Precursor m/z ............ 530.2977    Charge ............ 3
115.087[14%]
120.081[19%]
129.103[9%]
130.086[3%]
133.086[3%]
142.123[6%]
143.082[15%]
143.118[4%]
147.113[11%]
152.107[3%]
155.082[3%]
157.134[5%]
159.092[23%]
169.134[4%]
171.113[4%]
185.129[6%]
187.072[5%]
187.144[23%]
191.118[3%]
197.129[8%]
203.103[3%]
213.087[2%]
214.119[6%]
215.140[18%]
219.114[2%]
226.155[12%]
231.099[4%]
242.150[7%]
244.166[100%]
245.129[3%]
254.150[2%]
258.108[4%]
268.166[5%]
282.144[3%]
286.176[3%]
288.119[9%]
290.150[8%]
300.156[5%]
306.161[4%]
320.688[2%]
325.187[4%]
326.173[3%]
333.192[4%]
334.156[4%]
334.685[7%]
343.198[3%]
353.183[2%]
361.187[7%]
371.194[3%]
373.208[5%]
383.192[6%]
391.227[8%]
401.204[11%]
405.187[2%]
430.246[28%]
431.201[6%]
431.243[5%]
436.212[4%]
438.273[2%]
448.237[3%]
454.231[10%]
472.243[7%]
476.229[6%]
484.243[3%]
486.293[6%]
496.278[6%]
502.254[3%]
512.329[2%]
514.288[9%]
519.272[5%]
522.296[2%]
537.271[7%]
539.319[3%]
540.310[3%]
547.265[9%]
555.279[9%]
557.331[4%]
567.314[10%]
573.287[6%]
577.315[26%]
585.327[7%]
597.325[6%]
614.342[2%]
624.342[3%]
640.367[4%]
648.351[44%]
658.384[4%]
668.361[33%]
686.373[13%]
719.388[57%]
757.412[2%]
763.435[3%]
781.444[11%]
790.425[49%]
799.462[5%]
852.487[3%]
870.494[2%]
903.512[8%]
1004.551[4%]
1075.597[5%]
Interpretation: LTEGIATLAAAFWPK - secure, 99%
Chemical formula: C76H117N17O20
Share of listed intensity explained: 82%
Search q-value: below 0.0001
Organism: Photorhabdus laumondii
Observed mass: 1587.871 Da
Fragment matches:
115.09 int. AA-28
120.08 imm. F
129.10 y1-18
130.09 y1-17
143.08 int. AA
143.12 int. GI-28
147.11 y1
157.13 int. IA-28
159.09 imm. W
171.11 int. GI
185.13 int. IA
187.07 int. EG
187.14 a2
191.12 int. AF-28
197.13 b2-18
203.10 int. TE-28
213.09 int. TE-18
214.12 int. AAA
215.14 b2
219.11 int. AF
226.16 y2-18
231.10 int. TE
242.15 int. GIA
244.17 y2
268.17 int. IAT-18
282.14 int. EGI-18
286.18 int. IAT
288.12 int. TEG
290.15 int. AAF
300.16 int. EGI
306.16 int. FW-28
326.17 b3-18
334.16 int. FW
343.20 int. GIAT
361.19 int. AAAF
371.19 int. EGIA
373.21 a4
383.19 b4-18
401.20 b4
405.19 int. AFW
430.25 y3
431.24 y3+i
476.23 int. AAFW
486.29 a5
496.28 b5-18
514.29 b5
557.33 a6
567.31 b6-18
577.32 y4
585.33 b6
648.35 y5
658.38 a7
668.36 b7-18
686.37 b7
719.39 y6
781.44 b8-18
790.43 y7
799.46 b8
852.49 b9-18
870.49 b9
903.51 y8
1004.55 y9
1075.60 y10

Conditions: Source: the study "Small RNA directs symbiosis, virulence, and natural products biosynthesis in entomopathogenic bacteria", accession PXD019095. The analysed material came from Photorhabdus laumondii. Cell pellets lysed in deoxycholate buffer, reduced with TCEP, alkylated with chloroacetamide, trypsin digested, desalted on C18 spin columns; nanoLC C18 30 min gradient on Q Exactive Plus, label-free quantification. Digestion: trypsin.